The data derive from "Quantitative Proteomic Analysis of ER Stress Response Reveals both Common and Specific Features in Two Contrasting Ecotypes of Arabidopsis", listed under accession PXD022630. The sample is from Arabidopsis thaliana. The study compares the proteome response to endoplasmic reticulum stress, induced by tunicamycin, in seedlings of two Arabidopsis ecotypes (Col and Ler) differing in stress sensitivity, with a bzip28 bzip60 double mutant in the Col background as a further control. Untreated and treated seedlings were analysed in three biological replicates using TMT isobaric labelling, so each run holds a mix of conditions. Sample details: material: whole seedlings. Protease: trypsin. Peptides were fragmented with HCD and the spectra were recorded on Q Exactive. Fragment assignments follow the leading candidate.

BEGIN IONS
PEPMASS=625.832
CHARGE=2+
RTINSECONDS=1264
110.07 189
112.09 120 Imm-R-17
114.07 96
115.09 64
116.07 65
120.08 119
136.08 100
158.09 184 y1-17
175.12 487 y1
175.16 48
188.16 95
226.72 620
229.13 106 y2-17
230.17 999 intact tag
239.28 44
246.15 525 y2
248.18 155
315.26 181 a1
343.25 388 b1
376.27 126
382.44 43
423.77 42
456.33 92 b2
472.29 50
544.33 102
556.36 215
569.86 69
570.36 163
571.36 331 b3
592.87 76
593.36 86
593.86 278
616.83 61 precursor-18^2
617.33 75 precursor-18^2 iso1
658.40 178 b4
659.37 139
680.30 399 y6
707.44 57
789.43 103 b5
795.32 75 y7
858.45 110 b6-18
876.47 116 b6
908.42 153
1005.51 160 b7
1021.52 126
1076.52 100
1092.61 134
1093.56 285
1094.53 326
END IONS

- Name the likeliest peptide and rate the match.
  [TMT6plex]-LLDSMSEAR - 99%

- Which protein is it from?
  Protein PLASTID TRANSCRIPTIONALLY ACTIVE 14 (PTAC14, Q84JF5), residues 442 to 450 (not unique: other genes encoding it, 3).

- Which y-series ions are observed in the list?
  y1, y2, y6 and y7.

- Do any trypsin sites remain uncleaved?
  Zero.

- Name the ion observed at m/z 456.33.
  The ion observed at m/z 456.33 is b2. It represents the first 2 residues (LL), charge 1+.